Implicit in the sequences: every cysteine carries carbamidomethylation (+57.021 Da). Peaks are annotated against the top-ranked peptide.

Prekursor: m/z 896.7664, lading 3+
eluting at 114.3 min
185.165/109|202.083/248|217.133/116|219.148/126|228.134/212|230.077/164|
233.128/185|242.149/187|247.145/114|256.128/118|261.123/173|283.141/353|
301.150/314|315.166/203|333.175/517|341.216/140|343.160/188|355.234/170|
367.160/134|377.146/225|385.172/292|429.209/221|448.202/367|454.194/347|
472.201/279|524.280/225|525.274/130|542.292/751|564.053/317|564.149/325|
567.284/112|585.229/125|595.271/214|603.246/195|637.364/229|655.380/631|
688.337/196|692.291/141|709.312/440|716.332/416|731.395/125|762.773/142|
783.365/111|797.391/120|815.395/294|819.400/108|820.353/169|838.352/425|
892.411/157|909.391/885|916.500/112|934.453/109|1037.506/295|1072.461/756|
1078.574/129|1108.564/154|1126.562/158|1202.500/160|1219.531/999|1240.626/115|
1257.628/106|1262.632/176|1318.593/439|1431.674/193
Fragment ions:
333.175,y3 +GEK
448.202,y4 +D
595.271,y5 +F
709.312,y6 +N
838.352,y7 +E
909.391,y8 +A
1072.461,y9 +Y
1219.531,y10 +F
1318.593,y11 +V
1431.674,y12 +L
716.332,y12²⁺
202.083,b2 +NS
301.150,b3 +V
429.209,b4 +Q
542.292,b5 +L
655.380,b6 +I
1126.562,b11
1257.628,b12 +M
315.166,y3-H2O
692.291,y6-NH3
820.353,y7-H2O
1202.500,y10-NH3
283.141,b3-H2O
524.280,b5-H2O
525.274,b5-NH3
637.364,b6-H2O
1108.564,b11-H2O
219.148,internal VF-CO
228.134,internal VQ
242.149,internal QL
247.145,internal VF
256.128,internal PAS
341.216,internal VQL
355.234,internal QLI
377.146,internal NFD
385.172,internal PASE
472.201,internal PASES
603.246,internal PASESM
What it could be:
#1 NSVQLIPASESMLVFYAENFDGEK (99%)
Molecular formula: C120H182N28O40S | Share of listed intensity explained: 73% | Precursor neutral mass: 2687.277 Da | Order not fixed by the main ion series: N1-S2, P7-S11, G22-K24

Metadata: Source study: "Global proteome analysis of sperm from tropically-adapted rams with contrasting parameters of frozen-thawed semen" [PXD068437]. Source organism: Ovis aries. Recorded for this sample: strain: hair sheep. Proteins were subjected to digestion with trypsin. Data were collected on Q Exactive Plus.